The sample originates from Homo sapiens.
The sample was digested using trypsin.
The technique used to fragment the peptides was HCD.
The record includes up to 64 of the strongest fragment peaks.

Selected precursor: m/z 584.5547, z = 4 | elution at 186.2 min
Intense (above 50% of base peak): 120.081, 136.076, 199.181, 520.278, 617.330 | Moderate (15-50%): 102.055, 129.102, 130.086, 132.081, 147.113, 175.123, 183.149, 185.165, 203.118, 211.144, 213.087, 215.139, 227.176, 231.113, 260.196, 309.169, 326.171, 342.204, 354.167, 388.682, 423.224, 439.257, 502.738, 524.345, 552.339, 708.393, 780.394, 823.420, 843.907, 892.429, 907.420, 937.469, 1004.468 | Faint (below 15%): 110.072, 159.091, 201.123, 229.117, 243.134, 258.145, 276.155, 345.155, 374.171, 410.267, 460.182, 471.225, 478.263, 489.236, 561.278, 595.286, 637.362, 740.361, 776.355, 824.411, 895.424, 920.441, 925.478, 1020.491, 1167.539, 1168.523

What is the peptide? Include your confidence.
IIDPLPPIDHSEIDYPPFEK, probability 99%

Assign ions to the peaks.
Imm-E 102.055
Imm-H 110.072
Imm-F 120.081
y1-H2O 129.102
y1-NH3 130.086
Imm-Y 136.076
y1 147.113
internal PL-CO 183.149
a2 199.181
internal ID-CO 201.123
internal PL 211.144
internal DP 213.087
internal EI-CO 215.139
b2 227.176
internal ID 229.117
internal EI 243.134
y2-H2O 258.145
y2 276.155
y5++ 309.169
internal IDP 326.171
b3 342.204
internal PFE 374.171
y3 423.224
b4 439.257
internal PPFE 471.225
internal IDYP 489.236
y4 520.278
a5 524.345
b5 552.339
y15+++ 595.286
y5 617.330
y6 780.394
y14++ 843.907
y15++ 892.429
y7 895.424